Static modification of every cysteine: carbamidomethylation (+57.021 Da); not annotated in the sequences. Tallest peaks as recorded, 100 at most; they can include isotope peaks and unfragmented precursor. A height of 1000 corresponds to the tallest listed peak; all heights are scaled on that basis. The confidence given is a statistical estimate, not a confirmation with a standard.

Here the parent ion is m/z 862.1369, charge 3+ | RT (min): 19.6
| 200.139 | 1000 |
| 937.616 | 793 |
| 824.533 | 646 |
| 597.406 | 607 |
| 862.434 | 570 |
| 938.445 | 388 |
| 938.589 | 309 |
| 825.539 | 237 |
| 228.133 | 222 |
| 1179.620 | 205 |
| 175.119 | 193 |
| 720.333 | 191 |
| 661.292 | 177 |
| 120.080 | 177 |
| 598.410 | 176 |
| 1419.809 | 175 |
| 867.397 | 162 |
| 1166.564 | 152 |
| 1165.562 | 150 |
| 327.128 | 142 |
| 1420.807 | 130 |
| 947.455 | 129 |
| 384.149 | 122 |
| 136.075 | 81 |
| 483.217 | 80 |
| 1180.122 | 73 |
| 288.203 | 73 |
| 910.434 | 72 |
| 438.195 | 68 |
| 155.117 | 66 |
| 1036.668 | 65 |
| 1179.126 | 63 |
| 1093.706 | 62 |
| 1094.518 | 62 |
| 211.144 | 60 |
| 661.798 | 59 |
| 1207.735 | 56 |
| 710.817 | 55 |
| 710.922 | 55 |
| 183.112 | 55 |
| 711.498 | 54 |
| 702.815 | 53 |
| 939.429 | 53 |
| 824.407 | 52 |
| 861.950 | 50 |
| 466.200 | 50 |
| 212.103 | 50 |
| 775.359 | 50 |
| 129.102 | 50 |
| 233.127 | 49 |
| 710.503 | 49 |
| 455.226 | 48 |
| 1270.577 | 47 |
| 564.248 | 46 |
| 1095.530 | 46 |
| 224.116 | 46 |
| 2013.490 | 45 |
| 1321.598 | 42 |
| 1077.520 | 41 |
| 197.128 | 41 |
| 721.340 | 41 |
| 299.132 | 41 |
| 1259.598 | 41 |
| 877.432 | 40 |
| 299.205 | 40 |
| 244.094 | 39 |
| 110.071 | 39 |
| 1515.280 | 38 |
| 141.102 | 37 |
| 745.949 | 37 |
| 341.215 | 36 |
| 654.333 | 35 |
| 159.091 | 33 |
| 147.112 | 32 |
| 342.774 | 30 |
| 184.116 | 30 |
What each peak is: 110.071 immonium H, 120.080 immonium F, 175.119 y1, 200.139 a2, 211.144 internal IP, 228.133 b2, 288.203 y2, 299.132 internal PSN, 299.205 y5^2, 327.128 internal PDN, 341.215 internal INL, 384.149 internal PDNG, 483.217 internal PDNGV, 564.248 internal PSNHQ, 597.406 y5, 598.410 y5 13C, 710.503 y6, 745.949 y14^2, 824.407 b16^2, 824.533 y7, 825.539 y7 13C, 937.616 y8, 947.455 b9, 1036.668 y9, 1077.520 b10-NH3, 1093.706 y10, 1094.518 b10, 1095.530 b10 13C, 1165.562 b11, 1166.564 b11 13C, 1179.126 y22^2, 1207.735 y11, 1419.809 y13, 1420.807 y13 13C
Candidate: NIPSNHQGVFAPDNGVINLPLVLR (0.99)
Modifications: none | Chemical formula: C116H186N34O33 | Precursor mass error: -1.3 ppm | Share of listed intensity explained: 62% | Bonds covered: 13 of 23 | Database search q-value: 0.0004 | Protein: Putative bifunctional amine oxidase DDB_G0291301 (DDB_G0291301, Q54EW2) | Precursor neutral mass: 2583.389 Da | Residues the ladder does not order: N1-I2, P3-V9, P12-D13, P20-V22

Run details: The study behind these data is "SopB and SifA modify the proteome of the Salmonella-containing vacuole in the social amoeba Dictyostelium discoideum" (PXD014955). The study covers Dictyostelium discoideum and Salmonella enterica subsp. enterica serovar Typhimurium str. 14028S. Proteins were subjected to digestion with trypsin. Instrument = Q Exactive; fragmentation = HCD.